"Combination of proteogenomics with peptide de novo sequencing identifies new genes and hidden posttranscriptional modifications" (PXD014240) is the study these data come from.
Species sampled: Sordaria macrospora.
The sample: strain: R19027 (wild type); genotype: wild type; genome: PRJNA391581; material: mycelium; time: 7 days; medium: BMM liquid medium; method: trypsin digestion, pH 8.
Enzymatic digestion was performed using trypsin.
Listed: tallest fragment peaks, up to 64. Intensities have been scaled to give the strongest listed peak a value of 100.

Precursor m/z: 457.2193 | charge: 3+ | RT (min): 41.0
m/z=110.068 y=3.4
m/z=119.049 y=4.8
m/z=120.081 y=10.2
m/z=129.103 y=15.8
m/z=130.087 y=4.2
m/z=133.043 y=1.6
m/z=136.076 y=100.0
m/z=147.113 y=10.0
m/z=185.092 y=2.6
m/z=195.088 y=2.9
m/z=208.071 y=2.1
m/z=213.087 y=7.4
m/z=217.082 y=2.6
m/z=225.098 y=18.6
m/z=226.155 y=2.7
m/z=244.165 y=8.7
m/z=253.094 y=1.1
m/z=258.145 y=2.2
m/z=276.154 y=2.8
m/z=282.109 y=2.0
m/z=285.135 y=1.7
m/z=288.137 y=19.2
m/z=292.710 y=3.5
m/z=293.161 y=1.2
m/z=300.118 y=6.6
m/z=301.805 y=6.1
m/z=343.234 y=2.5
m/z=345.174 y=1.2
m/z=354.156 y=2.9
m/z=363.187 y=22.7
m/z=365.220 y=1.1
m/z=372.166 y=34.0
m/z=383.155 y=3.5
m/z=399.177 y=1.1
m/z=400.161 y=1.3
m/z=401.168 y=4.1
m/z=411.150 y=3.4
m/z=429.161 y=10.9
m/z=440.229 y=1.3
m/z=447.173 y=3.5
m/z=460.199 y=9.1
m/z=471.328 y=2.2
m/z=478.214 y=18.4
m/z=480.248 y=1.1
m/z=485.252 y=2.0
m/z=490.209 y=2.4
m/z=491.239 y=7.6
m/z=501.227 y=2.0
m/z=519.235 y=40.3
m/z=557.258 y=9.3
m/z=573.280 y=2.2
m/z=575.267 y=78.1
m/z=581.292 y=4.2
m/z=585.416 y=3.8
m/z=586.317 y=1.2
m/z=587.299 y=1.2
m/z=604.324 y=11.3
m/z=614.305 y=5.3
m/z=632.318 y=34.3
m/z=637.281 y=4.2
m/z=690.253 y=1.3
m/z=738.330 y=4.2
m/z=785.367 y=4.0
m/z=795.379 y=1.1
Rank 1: SHFFLYPDSEK
How sure: 99%
Modifications: none
Monoisotopic mass: 1368.6350 Da
Error: +0.8 ppm
Explained intensity: 85%
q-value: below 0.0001
From protein: beta-galactosidase (SMACR_06980, A0A8S8ZLJ7)
Position in protein: 27-37
Taxon: Sordaria macrospora
Interpreted peaks:
147.113,y(1)
276.154,y(2)
363.187,y(3)
478.214,y(4)
575.267,y(5)
288.137,y(5) 2+
738.330,y(6)
573.280,y(9) 2+
225.098,b(2)
372.166,b(3)
519.235,b(4)
632.318,b(5)
795.379,b(6)
129.103,y(1)-H2O
130.087,y(1)-NH3
258.145,y(2)-H2O
345.174,y(3)-H2O
460.199,y(4)-H2O
557.258,y(5)-H2O
354.156,b(3)-H2O
501.227,b(4)-H2O
614.305,b(5)-H2O
491.239,a(4)
604.324,a(5)
185.092,internal PD-CO
213.087,internal PD
217.082,internal SE
282.109,internal PDS-H2O
285.135,internal HF
300.118,internal PDS
429.161,internal PDSE
120.081,imm(F)
136.076,imm(Y)